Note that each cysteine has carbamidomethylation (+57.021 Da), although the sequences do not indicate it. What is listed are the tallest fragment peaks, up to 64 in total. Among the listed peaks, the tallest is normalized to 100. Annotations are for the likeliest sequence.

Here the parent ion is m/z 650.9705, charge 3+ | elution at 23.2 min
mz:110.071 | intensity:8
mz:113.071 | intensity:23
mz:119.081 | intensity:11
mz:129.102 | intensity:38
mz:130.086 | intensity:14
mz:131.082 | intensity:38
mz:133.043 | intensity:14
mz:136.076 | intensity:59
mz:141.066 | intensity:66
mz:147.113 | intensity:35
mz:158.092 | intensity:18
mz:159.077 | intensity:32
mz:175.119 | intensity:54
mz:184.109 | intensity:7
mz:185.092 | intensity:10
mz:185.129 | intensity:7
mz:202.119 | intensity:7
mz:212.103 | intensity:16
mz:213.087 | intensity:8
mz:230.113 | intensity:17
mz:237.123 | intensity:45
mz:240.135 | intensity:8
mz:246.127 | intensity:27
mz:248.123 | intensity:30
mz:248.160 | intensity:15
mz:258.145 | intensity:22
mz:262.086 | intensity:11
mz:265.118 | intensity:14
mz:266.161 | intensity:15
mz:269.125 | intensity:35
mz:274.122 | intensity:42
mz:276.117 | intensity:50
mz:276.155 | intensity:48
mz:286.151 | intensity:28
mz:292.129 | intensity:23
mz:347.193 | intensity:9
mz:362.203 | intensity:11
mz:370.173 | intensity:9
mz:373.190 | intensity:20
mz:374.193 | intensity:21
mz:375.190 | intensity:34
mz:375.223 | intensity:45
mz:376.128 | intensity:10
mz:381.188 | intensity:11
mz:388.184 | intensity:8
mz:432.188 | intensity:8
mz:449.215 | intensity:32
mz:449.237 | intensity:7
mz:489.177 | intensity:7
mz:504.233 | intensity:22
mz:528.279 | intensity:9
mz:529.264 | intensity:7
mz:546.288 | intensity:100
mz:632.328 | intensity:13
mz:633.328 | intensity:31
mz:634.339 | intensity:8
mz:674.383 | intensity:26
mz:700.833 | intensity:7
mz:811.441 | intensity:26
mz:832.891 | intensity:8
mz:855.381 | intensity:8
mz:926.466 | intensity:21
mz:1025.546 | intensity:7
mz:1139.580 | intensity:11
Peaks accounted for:
* 147.113 = y_1 +K
* 248.160 = y_2 +T
* 362.203 = y_3 +N
* 449.237 = y_4 +S
* 546.288 = y_5 +P
* 674.383 = y_6 +K
* 811.441 = y_7 +H
* 926.466 = y_8 +N(deam)
* 1025.546 = y_9 +V
* 1139.580 = y_10 +N
* 700.833 = y_12²⁺ +TC
* 832.891 = y_14²⁺ +TY
* 159.077 = b_2 +GT
* 388.184 = b_4 +QT
* 129.102 = y_1-H2O
* 130.086 = y_1-NH3
* 528.279 = y_5-H2O
* 529.264 = y_5-NH3
* 141.066 = b_2-H2O
* 269.125 = b_3-H2O
* 370.173 = b_4-H2O
* 131.082 = a_2
* 376.128 = int. TCN
* 381.188 = int. N(deam)HK
* 489.177 = int. CNVN(deam)
* 110.071 = H immonium
* 133.043 = C(cam) immonium
* 136.076 = Y immonium
First choice: GTQTYTCNVN(deam)HKPSNTK
Probability: 98%
Modifications: deamidation on N10
Monoisotopic mass: 1949.8901 Da
Error: -0.2 ppm
Bonds covered: 14 of 16
Protein's organism: Homo sapiens
Observed mass: 1949.890 Da
Order not fixed by the main ion series: G1-T2, T6-C7

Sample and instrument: The sample originates from Homo sapiens. Experimental condition: clinical group: histologically normal; time: adult; material: rectum; extract: basic reversed-phase peptide fractionation; method: basic reversed-phase fractionation, LTQ Orbitrap Elite; fraction: 14. Ion dissociation was performed by HCD.